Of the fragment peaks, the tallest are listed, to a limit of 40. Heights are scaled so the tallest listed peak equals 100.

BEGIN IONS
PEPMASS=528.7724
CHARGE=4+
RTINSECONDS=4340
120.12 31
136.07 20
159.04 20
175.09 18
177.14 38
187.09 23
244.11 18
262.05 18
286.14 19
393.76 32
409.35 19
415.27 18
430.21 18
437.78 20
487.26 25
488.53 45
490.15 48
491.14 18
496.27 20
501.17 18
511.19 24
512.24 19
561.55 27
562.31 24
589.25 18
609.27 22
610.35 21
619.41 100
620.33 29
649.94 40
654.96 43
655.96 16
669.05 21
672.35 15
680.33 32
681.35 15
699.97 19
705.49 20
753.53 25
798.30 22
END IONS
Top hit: [Carbamidomethyl]-FGLDVNTADFTGHALALHR [moderate, 70%]; or anything else [very low, 30%]
Assigned peaks: 619.41 [y11++] | 490.15 [b4] | 488.53 [y9++] | 654.96 [y12++] | 177.14 [a1] | 680.33 [y6] | 120.12 [imm F] | 609.27 [y5] | 705.49 [y13++] | 496.27 [y4] | 437.78 [y8++] | 409.35 [y7++] | 491.14 [b4 13C] | 262.05 [b2] | 589.25 [b5] | 175.09 [y1] | 244.11 [b2-H2O] | 681.35 [y6 13C]

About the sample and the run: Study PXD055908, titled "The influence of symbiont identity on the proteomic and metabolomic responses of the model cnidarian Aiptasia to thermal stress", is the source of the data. Origin (species): Exaiptasia diaphana. Conditions of this sample: material: host tissue fraction (symbionts removed). The peptides result from digestion with trypsin. MS instrument: Orbitrap Fusion Lumos | fragmentation: HCD. Expect fragment mass errors of up to 0.5 m/z.